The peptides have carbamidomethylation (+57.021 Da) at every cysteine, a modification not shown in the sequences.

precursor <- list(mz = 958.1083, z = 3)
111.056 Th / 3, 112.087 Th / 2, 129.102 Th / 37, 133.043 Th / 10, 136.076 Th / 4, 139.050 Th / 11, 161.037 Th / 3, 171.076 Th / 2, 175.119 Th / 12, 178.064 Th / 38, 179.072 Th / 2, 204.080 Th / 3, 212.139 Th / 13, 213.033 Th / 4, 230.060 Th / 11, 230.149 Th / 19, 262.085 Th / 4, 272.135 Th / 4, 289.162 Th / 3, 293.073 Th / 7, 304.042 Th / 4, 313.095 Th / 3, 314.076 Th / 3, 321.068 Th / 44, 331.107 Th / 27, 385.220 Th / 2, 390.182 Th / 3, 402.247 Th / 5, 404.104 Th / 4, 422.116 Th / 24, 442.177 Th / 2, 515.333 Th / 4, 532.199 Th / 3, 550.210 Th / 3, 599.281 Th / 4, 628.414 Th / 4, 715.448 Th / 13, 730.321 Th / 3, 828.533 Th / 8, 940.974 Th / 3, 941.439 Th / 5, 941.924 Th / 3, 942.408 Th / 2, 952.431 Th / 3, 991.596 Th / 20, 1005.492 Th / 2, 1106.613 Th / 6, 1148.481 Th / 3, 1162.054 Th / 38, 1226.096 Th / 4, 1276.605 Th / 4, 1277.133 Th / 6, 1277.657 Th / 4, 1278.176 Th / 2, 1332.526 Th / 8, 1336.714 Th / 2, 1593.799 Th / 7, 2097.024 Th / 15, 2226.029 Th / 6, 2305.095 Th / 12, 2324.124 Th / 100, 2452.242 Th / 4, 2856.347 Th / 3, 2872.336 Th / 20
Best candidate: CCTKPESERMPCTEDYLSLILNR (99%)
Mods: only the fixed ones
Chemical formula: C118H194N34O41S4
Mass error: +0.2 ppm
Share of listed intensity explained: 51%
Backbone bonds with an ion: 19 of 22
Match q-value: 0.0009
Protein: Albumin (ALB, P02769)
Species: Bos taurus
Observed mass: 2871.303 Da
Peak identities:
  321.07 b(2)
  1162.05 y(19)++
  422.12 b(3)
  991.60 y(8)
  230.15 int. TK
  2097.02 y(17)
  715.45 y(6)
  212.14 int. TK-H2O
  2305.10 y(19)-H2O
  175.12 y(1)
  133.04 a(1)
  828.53 y(7)
  293.07 a(2)
  1593.80 y(13)
  2226.03 y(18)
  1106.61 y(9)
  402.25 y(3)
  515.33 y(4)
  262.09 int. CT
  272.14 y(2)-NH3
  1276.61 y(21)++
  628.41 y(5)
  404.10 b(3)-H2O
  1226.10 y(20)++
  599.28 int. PESER
  136.08 imm Y
  532.20 b(4)-H2O
  1148.48 b(9)
  550.21 b(4)
  940.97 y(15)++
  390.18 int. CTK
  952.43 prec-NH3+++
  730.32 int. PESERM
  289.16 y(2)
  385.22 y(3)-NH3
  1336.71 y(11)
  1005.49 y(16)++
  112.09 imm R-NH3

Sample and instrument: Species: Rattus norvegicus. Sample conditions: material: primary hippocampal neurons, immunoprecipitate; time: 10 days in vitro. Proteins were proteolysed with trypsin. Run on Q Exactive HF-X. Charge deconvolution was applied to those fragments whose charge was readable.